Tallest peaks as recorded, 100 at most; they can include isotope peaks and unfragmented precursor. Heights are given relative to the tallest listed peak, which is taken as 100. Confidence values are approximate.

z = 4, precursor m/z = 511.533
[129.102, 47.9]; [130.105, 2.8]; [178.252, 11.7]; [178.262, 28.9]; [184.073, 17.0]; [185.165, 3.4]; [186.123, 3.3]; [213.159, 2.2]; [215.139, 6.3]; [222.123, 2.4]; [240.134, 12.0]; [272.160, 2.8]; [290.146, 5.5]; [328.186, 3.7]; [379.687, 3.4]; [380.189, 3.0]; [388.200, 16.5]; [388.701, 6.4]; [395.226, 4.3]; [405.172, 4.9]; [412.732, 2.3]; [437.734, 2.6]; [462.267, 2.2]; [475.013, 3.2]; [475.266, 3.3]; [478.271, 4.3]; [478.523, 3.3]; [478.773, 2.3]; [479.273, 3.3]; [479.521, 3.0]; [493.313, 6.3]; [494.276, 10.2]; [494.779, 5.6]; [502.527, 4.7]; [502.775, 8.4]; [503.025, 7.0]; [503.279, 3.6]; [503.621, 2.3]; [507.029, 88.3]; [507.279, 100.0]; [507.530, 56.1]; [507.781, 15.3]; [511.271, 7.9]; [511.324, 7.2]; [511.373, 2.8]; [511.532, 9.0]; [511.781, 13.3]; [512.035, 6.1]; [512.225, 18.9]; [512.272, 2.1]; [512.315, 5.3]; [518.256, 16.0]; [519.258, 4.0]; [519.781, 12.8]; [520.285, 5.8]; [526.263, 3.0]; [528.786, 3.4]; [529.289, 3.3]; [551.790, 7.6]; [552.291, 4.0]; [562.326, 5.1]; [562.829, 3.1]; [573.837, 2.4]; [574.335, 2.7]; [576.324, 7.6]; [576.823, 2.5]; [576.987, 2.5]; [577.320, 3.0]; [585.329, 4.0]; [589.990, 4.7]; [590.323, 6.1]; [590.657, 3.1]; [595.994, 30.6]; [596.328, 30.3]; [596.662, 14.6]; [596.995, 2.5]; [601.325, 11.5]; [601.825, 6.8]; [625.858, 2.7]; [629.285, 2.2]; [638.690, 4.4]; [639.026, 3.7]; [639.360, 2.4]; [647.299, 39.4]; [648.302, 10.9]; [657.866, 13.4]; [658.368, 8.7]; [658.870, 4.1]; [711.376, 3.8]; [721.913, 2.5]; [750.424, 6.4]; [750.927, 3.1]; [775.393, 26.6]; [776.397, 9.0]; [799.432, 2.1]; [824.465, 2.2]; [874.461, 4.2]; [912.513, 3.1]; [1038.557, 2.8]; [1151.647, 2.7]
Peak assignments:
int(IV-CO)	185.17
int(KG)	186.12
int(IV)	213.16
b2-H2O	240.13
y2	290.15
int(IVD)	328.19
y6-NH3²⁺	379.69
y6-NH3²⁺+i	380.19
y6²⁺	388.20
y6²⁺+i	388.70
y3	405.17
b8-H2O²⁺	412.73
y7²⁺	437.73
b9-H2O²⁺	462.27
y17⁴⁺	479.27
y17⁴⁺+i	479.52
y8²⁺	494.28
y8²⁺+i	494.78
prec-H2O⁴⁺	507.03
prec-NH3⁴⁺	507.28
prec-NH3⁴⁺+i	507.53
prec-NH3⁴⁺+2i	507.78
prec⁴⁺	511.53
prec⁴⁺+i	511.78
prec⁴⁺+2i	512.04
y4	518.26
y4+i	519.26
b10-H2O²⁺	519.78
b10-H2O²⁺+i	520.29
b5-H2O	526.26
b10²⁺	528.79
b10²⁺+i	529.29
y9²⁺	551.79
y9²⁺+i	552.29
b11-H2O²⁺	576.32
b11-H2O²⁺+i	576.82
y15³⁺	576.99
y15³⁺+i	577.32
b11²⁺	585.33
y16³⁺	595.99
y16³⁺+i	596.33
y16³⁺+2i	596.66
y16³⁺+3i	597.00
y10²⁺	601.33
y10²⁺+i	601.83
b12-H2O²⁺	625.86
y5-H2O	629.29
y17³⁺	638.69
y17³⁺+i	639.03
y17³⁺+2i	639.36
y5	647.30
y5+i	648.30
y11²⁺	657.87
y11²⁺+i	658.37
y11²⁺+2i	658.87
b7-H2O	711.38
y12²⁺	721.91
y13²⁺	750.42
y13²⁺+i	750.93
y6	775.39
y6+i	776.40
b8-H2O	824.47
y7	874.46
b10-H2O	1038.56
b11-H2O	1151.65
Call: EKGTQGKIVDLVKELDRD (prob. 99%)
Modifications: none | Theoretical neutral mass: 2042.1008 Da | Explained intensity: 74% | Source protein: Alpha-1-antitrypsin (SERPINA1, P01009) | Location: 186-203 | Protein's organism: Homo sapiens | Order taken from the database: T4-Q5, R17-D18

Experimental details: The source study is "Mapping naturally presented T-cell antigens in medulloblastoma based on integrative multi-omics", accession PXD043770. Species of origin: Homo sapiens. There was no protease digestion in this experiment. Fragment spectra were generated by HCD and measured on Orbitrap Fusion Lumos.